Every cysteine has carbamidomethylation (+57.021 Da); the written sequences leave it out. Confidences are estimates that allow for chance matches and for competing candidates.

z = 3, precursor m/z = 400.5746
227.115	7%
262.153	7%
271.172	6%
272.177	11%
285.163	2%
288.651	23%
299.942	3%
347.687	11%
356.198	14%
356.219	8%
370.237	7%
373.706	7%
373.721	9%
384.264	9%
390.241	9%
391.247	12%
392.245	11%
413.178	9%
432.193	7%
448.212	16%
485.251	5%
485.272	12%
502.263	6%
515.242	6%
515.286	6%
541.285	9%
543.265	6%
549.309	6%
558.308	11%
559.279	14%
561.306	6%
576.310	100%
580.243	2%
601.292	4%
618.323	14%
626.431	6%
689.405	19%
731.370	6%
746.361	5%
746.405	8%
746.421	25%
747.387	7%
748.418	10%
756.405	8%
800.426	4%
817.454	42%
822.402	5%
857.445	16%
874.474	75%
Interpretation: VIIGAGIGESRK (confidence 0.99)
Calculated monoisotopic mass: 1198.7034 Da
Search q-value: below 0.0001
Species: Flavobacterium johnsoniae
Ions assigned:
227.115	7% [n/a]
262.153	7% [n/a]
271.172	6% [n/a]
272.177	11% [n/a]
285.163	2% [n/a]
288.651	23% [n/a]
299.942	3% [n/a]
347.687	11% [n/a]
356.198	14% [n/a]
356.219	8% [n/a]
370.237	7% [n/a]
373.706	7% [y7++]
373.721	9% [n/a]
384.264	9% [n/a]
390.241	9% [y3]
391.247	12% [n/a]
392.245	11% [n/a]
413.178	9% [n/a]
432.193	7% [n/a]
448.212	16% [n/a]
485.251	5% [n/a]
485.272	12% [y10-H2O++]
502.263	6% [y4-NH3]
515.242	6% [n/a]
515.286	6% [n/a]
541.285	9% [n/a]
543.265	6% [n/a]
549.309	6% [n/a]
558.308	11% [y5-H2O]
559.279	14% [y5-NH3]
561.306	6% [n/a]
576.310	100% [y5]
580.243	2% [n/a]
601.292	4% [n/a]
618.323	14% [n/a]
626.431	6% [n/a]
689.405	19% [y6]
731.370	6% [n/a]
746.361	5% [n/a]
746.405	8% [n/a]
746.421	25% [y7]
747.387	7% [n/a]
748.418	10% [n/a]
756.405	8% [n/a]
800.426	4% [y8-NH3]
817.454	42% [y8]
822.402	5% [n/a]
857.445	16% [y9-NH3]
874.474	75% [y9]

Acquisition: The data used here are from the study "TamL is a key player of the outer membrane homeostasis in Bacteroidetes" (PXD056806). Species sampled: Flavobacterium johnsoniae. Recorded for this sample: medium: CYE medium. Proteolysis was carried out with trypsin. Source instrument: timsTOF Pro.